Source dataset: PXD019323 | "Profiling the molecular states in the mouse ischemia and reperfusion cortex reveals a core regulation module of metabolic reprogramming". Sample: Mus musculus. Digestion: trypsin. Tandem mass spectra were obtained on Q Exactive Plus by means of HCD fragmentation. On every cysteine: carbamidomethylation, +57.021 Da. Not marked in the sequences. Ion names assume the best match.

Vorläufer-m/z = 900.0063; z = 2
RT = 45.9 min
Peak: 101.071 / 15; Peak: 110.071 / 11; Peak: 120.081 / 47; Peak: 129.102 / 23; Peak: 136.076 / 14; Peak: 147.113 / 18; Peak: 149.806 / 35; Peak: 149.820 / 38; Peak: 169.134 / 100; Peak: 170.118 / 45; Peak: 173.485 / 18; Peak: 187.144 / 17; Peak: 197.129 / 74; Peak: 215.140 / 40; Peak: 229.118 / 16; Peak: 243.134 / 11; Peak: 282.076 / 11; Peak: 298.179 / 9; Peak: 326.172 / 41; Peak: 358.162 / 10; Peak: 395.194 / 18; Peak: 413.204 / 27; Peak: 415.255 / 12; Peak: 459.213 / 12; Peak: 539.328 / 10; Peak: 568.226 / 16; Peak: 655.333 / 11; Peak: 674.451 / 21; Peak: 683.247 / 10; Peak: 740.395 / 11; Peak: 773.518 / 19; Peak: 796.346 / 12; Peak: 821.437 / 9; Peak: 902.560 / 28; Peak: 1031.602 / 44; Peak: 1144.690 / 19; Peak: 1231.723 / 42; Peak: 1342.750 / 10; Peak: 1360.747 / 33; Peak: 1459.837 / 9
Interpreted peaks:
147.113 y1
674.451 y5
773.518 y6
902.560 y7
1031.602 y8
1144.690 y9
1231.723 y10
1459.837 y12
243.134 b2
655.333 b6
129.102 y1-18
1342.750 y11-18
215.140 a2
326.172 int(PVE)
358.162 int(EEV)
413.204 int(PVES)
415.255 int(SK(hib)I)
459.213 int(ESIE)
Best candidate: EIPVESIEEVSK(hib)IIK
ID confidence: strong, 85%
Alternatives: none
Chemical formula: C81H139N17O28
Intensity explained: 41%
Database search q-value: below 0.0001
Protein: Protein O-GlcNAcase (Oga, Q9EQQ9)
Protein positions: 258-272
Species: Mus musculus
Neutral mass: 1797.998 Da
Stretches of unproven order: E1-I2, V4-E5, S11-I14